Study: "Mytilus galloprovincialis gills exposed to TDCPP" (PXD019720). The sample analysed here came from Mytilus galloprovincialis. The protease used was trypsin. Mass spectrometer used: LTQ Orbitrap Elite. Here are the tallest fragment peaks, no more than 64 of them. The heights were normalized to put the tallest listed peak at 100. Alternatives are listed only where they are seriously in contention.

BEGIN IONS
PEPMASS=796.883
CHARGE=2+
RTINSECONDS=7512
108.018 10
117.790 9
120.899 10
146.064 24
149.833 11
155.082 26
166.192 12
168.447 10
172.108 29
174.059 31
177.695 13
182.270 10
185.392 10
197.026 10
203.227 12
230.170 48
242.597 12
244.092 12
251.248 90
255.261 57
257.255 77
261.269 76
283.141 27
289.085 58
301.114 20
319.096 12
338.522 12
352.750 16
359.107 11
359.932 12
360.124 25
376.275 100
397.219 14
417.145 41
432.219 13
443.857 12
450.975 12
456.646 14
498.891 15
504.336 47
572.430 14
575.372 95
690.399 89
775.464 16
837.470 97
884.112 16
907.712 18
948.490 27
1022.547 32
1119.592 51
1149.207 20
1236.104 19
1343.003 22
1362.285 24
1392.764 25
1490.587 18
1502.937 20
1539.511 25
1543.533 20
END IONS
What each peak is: a1 = 146.064 | internal-GP = 155.082 | b1 = 174.059 | whole tag = 230.170 | internal-DAG = 244.092 | internal-PGQ = 283.141 | b2 = 289.085 | internal-DAGG = 301.114 | b3 = 360.124 | y1 = 376.275 | b4 = 417.145 | y2 = 504.336 | y3 = 575.372 | y4 = 690.399 | y5 = 837.470 | y6-17 = 948.490 | y7 = 1022.547 | y8 = 1119.592
Top candidate: [+42.0106]-MDAGGPGQFDAQK[+229.1629], 99%
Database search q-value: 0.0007; Protein match: Far upstream element-binding protein (MGAL_10B027877, A0A8B6FWW3); Residues: 1-13